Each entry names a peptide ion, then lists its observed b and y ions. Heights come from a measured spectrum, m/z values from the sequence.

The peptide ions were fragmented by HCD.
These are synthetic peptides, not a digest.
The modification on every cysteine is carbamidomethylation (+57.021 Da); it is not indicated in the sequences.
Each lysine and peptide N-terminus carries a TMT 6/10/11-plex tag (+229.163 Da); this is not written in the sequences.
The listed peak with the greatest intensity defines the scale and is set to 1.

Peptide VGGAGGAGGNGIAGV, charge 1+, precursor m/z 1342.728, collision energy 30
<peaks>
(329.24, 0.480) (b1)
(386.26, 0.140) (b2)
(443.28, 0.200) (b3)
(514.32, 0.540) (b4)
(571.34, 0.250) (b5)
(628.36, 0.520) (b6)
(699.40, 0.740) (b7)
(756.42, 0.370) (b8)
(813.44, 0.230) (b9)
(927.48, 0.700) (b10)
(984.51, 0.830) (b11)
(1097.59, 1.000) (b12)
(1168.63, 0.840) (b13)
(1225.65, 0.310) (b14)
</peaks>

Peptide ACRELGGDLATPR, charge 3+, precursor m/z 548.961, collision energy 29
<peaks>
(175.12, 0.210) (y1)
(272.17, 0.130) (y2)
(301.21, 0.060) (b1)
(309.17, 0.110) (b3++)
(373.22, 0.050) (y3)
(373.69, 0.070) (b4++)
(430.24, 0.020) (b5++)
(444.26, 0.120) (y4)
(458.75, 0.020) (b6++)
(461.24, 0.080) (b2)
(487.26, 0.020) (b7++)
(544.77, 1.000) (b8++)
(557.34, 0.390) (y5)
(592.82, 0.020) (y11++)
(601.31, 0.250) (b9++)
(636.83, 0.280) (b10++)
(672.37, 0.050) (y6)
(672.84, 0.030) (y12++)
(687.36, 0.170) (b11++)
(735.88, 0.070) (b12++)
(746.38, 0.100) (b4)
(786.41, 0.260) (y8)
(899.49, 0.110) (y9)
(1028.54, 0.060) (y10)
(1088.54, 0.040) (b8)
(1201.62, 0.020) (b9)
(1272.66, 0.010) (b10)
</peaks>

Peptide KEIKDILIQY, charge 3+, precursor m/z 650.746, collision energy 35
<peaks>
(182.08, 0.353) (y1)
(294.22, 0.059) (b1++)
(310.14, 0.206) (y2)
(358.74, 0.206) (b2++)
(415.28, 0.059) (b3++)
(593.91, 0.059) (b4++)
(651.42, 1.000) (b5++)
(707.97, 0.500) (b6++)
(764.51, 0.794) (b7++)
(821.05, 0.265) (b8++)
(885.08, 0.059) (b9++)
</peaks>

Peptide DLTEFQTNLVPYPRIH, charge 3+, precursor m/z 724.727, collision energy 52
<peaks>
(156.08, 0.660) (y1)
(269.16, 0.250) (y2)
(345.20, 1.000) (b1)
(425.26, 0.020) (y3)
(458.28, 0.500) (b2)
(522.31, 0.190) (y4)
(559.33, 0.500) (b3)
(669.37, 0.010) (y11++)
(685.38, 0.030) (y5)
(688.37, 0.890) (b4)
(782.43, 0.140) (y6)
(835.44, 0.140) (b5)
(881.50, 0.010) (y7)
(963.50, 0.040) (b6)
</peaks>

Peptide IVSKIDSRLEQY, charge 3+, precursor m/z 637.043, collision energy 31
<peaks>
(182.08, 0.050) (y1)
(310.14, 0.020) (y2)
(343.25, 0.090) (b1)
(442.32, 0.040) (b2)
(443.81, 0.060) (b4++)
(500.35, 0.080) (b5++)
(557.87, 1.000) (b6++)
(601.38, 0.040) (b7++)
(734.40, 0.080) (y10++)
(783.94, 0.250) (y11++)
(795.40, 0.650) (y6)
(800.50, 0.040) (b10++)
(910.43, 0.020) (y7)
(1023.51, 0.020) (y8)
</peaks>

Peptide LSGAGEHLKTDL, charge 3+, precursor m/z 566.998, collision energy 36
<peaks>
(132.10, 0.060) (y1)
(343.25, 0.080) (b1)
(430.29, 0.030) (b2)
(441.24, 0.950) (b7++)
(478.29, 0.240) (y6++)
(487.31, 0.110) (b3)
(497.78, 0.180) (b8++)
(558.34, 0.150) (b4)
(615.37, 0.260) (b5)
(635.35, 0.030) (y10++)
(676.41, 0.040) (b9++)
(678.87, 0.080) (y11++)
(705.43, 0.550) (y4)
(744.41, 1.000) (b6)
(818.52, 0.380) (y5)
(881.47, 0.070) (b7)
(955.58, 0.040) (y6)
</peaks>

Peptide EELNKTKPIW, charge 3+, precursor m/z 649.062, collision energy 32
<peaks>
(205.10, 0.081) (y1)
(318.18, 0.054) (y2)
(359.21, 0.297) (b1)
(415.23, 0.378) (y3)
(488.26, 0.486) (b2)
(536.82, 0.270) (b5++)
(601.34, 0.189) (b3)
(615.90, 0.135) (y6++)
(672.92, 0.297) (y7++)
(715.38, 0.135) (b4)
(729.47, 0.594) (y8++)
(765.98, 0.757) (b7++)
(772.49, 0.324) (y4)
(793.99, 1.000) (y9++)
(871.04, 0.108) (b9++)
(873.54, 0.270) (y5)
(1072.64, 0.054) (b5)
(1173.69, 0.081) (b6)
</peaks>

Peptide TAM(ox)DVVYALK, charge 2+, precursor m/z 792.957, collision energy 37
<peaks>
(331.22, 0.560) (b1)
(376.28, 1.000) (y1)
(402.26, 0.450) (b2)
(489.36, 0.530) (y2)
(549.29, 0.050) (b3)
(560.40, 0.510) (y3)
(592.33, 0.010) (y8++)
(664.32, 0.250) (b4)
(723.46, 0.540) (y4)
(763.39, 0.140) (b5)
(822.53, 0.270) (y5)
(862.45, 0.110) (b6)
(921.60, 0.230) (y6)
(1025.52, 0.060) (b7)
(1036.62, 0.100) (y7)
(1096.55, 0.060) (b8)
(1183.66, 0.010) (y8)
(1209.64, 0.020) (b9)
(1254.70, 0.010) (y9)
</peaks>

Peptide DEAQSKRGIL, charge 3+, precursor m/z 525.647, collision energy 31
<peaks>
(132.10, 0.200) (y1)
(245.19, 0.060) (y2)
(345.20, 0.570) (b1)
(408.29, 0.050) (y5++)
(451.80, 0.060) (y6++)
(474.24, 0.560) (b2)
(515.83, 0.070) (y7++)
(545.28, 0.300) (b3)
(551.35, 1.000) (y8++)
(559.32, 0.380) (b6++)
(615.87, 0.600) (y9++)
</peaks>

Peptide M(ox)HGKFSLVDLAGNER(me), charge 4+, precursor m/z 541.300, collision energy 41
<peaks>
(189.13, 0.560) (y1)
(257.64, 0.220) (b2++)
(286.15, 0.130) (b3++)
(310.19, 0.270) (b4+++)
(318.18, 0.090) (y2)
(359.21, 0.250) (b5+++)
(377.21, 0.080) (b1)
(388.22, 0.290) (b6+++)
(425.91, 0.040) (b7+++)
(432.22, 0.090) (y3)
(458.94, 0.030) (b8+++)
(464.78, 0.170) (b4++)
(489.24, 1.000) (y4)
(497.28, 0.130) (b9+++)
(538.31, 0.130) (b5++)
(560.28, 0.890) (y5)
(581.83, 0.270) (b6++)
(638.37, 0.150) (b7++)
(673.36, 0.330) (y6)
(745.42, 0.230) (b9++)
(788.39, 0.390) (y7)
(887.46, 0.080) (y8)
</peaks>

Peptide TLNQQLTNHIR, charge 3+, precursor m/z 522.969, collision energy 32
<peaks>
(175.12, 0.200) (y1)
(213.13, 0.040) (y3++)
(270.16, 0.040) (y4++)
(320.68, 0.100) (y5++)
(331.22, 0.220) (b1)
(377.22, 0.060) (y6++)
(425.26, 0.130) (y3)
(444.30, 0.510) (b2)
(539.30, 0.290) (y4)
(558.34, 0.650) (b3)
(640.35, 1.000) (y5)
(686.40, 0.340) (b4)
(753.44, 0.640) (y6)
(814.46, 0.290) (b5)
(881.50, 0.220) (y7)
(927.55, 0.030) (b6)
(1009.55, 0.020) (y8)
(1028.59, 0.030) (b7)
(1142.64, 0.030) (b8)
</peaks>

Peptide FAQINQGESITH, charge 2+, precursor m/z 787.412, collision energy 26
<peaks>
(156.08, 0.830) (y1)
(257.12, 0.830) (y2)
(370.21, 0.090) (y3)
(377.24, 0.070) (b1)
(448.28, 0.060) (b2)
(457.24, 0.200) (y4)
(576.33, 0.200) (b3)
(586.28, 0.040) (y5)
(643.30, 0.120) (y6)
(689.42, 0.340) (b4)
(771.36, 0.040) (y7)
(803.46, 0.300) (b5)
(885.41, 0.110) (y8)
(931.52, 0.290) (b6)
(988.54, 0.140) (b7)
(998.49, 0.030) (y9)
(1117.58, 0.500) (b8)
(1126.55, 0.030) (y10)
(1197.59, 0.110) (y11)
(1204.62, 0.500) (b9)
(1317.70, 0.820) (b10)
(1418.75, 1.000) (b11)
</peaks>

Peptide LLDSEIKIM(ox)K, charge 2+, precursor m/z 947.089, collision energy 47
<peaks>
(343.25, 1.000) (b1)
(376.28, 0.300) (y1)
(456.34, 0.320) (b2)
(571.37, 0.990) (b3)
(629.39, 0.060) (b7++)
(658.40, 0.280) (b4)
(759.45, 0.350) (b9++)
(787.44, 0.700) (b5)
(900.52, 0.190) (b6)
(1257.78, 0.080) (b7)
</peaks>